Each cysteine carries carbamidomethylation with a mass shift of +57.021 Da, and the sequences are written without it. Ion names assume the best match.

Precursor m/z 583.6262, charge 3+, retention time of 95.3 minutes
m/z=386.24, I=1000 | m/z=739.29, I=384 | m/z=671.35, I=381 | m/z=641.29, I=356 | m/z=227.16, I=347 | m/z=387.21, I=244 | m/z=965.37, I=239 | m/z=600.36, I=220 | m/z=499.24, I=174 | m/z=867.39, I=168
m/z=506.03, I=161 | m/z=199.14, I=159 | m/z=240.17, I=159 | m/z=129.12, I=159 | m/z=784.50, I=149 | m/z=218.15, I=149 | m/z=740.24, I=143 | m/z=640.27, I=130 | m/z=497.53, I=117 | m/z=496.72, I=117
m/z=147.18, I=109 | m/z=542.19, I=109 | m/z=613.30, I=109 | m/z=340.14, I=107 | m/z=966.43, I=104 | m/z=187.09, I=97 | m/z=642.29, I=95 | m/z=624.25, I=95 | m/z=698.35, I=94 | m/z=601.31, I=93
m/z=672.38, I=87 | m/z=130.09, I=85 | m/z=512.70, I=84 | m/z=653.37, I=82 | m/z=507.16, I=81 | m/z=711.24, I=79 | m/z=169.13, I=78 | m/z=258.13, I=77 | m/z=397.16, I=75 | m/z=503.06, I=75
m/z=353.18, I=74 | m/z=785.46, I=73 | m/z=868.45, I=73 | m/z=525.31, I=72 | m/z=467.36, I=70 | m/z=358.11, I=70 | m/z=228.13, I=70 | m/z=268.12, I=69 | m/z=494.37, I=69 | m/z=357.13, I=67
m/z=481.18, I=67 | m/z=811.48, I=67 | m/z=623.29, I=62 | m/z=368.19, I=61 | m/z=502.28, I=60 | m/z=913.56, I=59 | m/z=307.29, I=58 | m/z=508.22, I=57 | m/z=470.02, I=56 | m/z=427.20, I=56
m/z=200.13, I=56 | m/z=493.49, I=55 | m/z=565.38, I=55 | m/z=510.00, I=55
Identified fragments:
y1 +K: 147.18
y2 +A: 218.15
y4 +PA: 386.24
y5 +I: 499.24
y6 +T: 600.36
y7 +A: 671.35
y8 +L: 784.50
y9 +E: 913.56
y10(2+) +P: 506.03
y12(2+) +DV: 613.30
b3 +KND: 358.11
b4 +S[Phospho]: 525.31
b5 +D: 640.27
b6 +V: 739.29
b8 +PE: 965.37
y1-H2O: 129.12
y4-H2O: 368.19
y7-H2O: 653.37
b3-H2O: 340.14
b4-H3PO4: 427.20
b5-H3PO4: 542.19
b6-H3PO4: 641.29
b8-H3PO4: 867.39
a6: 711.24
y4 M+1: 387.21
y6 M+1: 601.31
b6-H3PO4 M+1: 642.29
y7 M+1: 672.38
b6 M+1: 740.24
y8 M+1: 785.46
b8-H3PO4 M+1: 868.45
b8 M+1: 966.43
Ranked matches: {"KNDS[Phospho]DVPELATIPAAK": "99%"}
PTMs: phosphorylation on S4
Calculated monoisotopic mass: 1747.8393 Da
Precursor mass error: +10.0 ppm
Bond coverage: 12 of 15
Source protein: Homocitrate synthase, cytosolic isozyme (LYS20, P48570)
Residues: 407-422
Protein's organism: Saccharomyces cerevisiae
Observed mass: 1747.857 Da
Residues the ladder does not order: K1-D3, P13-A14

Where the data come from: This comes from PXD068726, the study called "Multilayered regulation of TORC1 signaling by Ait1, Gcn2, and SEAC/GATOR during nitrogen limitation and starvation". The origin of the sample is Saccharomyces cerevisiae. Digestion: trypsin. Instrument: Orbitrap Fusion Lumos. Fragments were measured at unit resolution, so match them within 0.5 m/z.